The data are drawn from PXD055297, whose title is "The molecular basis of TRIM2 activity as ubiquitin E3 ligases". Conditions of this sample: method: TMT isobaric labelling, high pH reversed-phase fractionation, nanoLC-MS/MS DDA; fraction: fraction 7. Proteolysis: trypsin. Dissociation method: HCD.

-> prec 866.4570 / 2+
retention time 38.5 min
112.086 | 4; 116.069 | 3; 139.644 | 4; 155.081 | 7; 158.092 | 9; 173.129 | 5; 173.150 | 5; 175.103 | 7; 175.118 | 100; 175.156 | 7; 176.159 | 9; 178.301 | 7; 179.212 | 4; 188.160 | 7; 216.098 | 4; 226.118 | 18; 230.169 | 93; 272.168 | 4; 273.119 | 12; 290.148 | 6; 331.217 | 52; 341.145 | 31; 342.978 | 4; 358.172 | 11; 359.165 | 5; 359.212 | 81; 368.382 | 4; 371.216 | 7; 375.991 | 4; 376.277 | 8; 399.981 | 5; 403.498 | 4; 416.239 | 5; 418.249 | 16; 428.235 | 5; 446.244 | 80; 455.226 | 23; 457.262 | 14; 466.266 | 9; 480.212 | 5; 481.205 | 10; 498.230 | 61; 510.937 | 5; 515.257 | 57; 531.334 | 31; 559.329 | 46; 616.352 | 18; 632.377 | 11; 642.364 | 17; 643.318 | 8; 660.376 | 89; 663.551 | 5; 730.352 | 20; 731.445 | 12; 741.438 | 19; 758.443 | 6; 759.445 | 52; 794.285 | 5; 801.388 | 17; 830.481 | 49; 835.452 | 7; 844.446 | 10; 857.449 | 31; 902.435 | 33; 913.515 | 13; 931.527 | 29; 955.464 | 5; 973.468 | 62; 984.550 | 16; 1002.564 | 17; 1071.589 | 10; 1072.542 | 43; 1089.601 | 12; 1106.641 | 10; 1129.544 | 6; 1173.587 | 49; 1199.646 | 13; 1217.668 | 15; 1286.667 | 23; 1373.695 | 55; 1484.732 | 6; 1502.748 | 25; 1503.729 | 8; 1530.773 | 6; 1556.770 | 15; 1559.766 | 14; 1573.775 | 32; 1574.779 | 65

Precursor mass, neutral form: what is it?
(m/z − 1.00728) × 2 = 1730.899 Da.

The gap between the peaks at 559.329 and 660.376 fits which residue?
A gap of 101.047 fits threonine (T), residue mass 101.048.

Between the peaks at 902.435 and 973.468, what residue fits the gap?
The distance between the peaks is 71.033, which fits the residue mass of alanine (A), 71.037.

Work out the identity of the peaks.
175.118 -> y1; 290.148 -> y2; 515.257 -> y5; 643.318 -> y6; 730.352 -> y7; 801.388 -> y8; 902.435 -> y9; 973.468 -> y10; 1072.542 -> y11; 1173.587 -> y12; 1286.667 -> y13; 1373.695 -> y14; 359.212 -> b1; 446.244 -> b2; 559.329 -> b3; 660.376 -> b4; 759.445 -> b5; 830.481 -> b6; 931.527 -> b7; 1002.564 -> b8; 1089.601 -> b9; 1217.668 -> b10; 158.092 -> y1-17; 273.119 -> y2-17; 498.230 -> y5-17; 955.464 -> y10-18; 428.235 -> b2-18; 642.364 -> b4-18; 741.438 -> b5-18; 913.515 -> b7-18; 984.550 -> b8-18; 1071.589 -> b9-18; 1199.646 -> b10-18; 331.217 -> a1; 418.249 -> a2; 531.334 -> a3; 632.377 -> a4; 731.445 -> a5; 857.449 -> parent-18^2+; 155.081 -> PG internal; 216.098 -> SQ internal; 226.118 -> QP internal; 341.145 -> PGAD internal; 112.086 -> imm(R-17); 230.169 -> cleaved tag

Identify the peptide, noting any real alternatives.
[TMT6plex]-ESLTVATASQPGADR [confident]

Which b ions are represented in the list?
b1, b2, b3, b4, b5, b6, b7, b8, b9 and b10.

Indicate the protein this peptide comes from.
E3 ubiquitin-protein ligase RBBP6 (Rbbp6, P97868, Mus musculus), residues 1675 to 1689.

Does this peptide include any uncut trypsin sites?
Count: 0.

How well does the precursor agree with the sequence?
The error is -0.4 ppm, given a calculated m/z of 866.4574.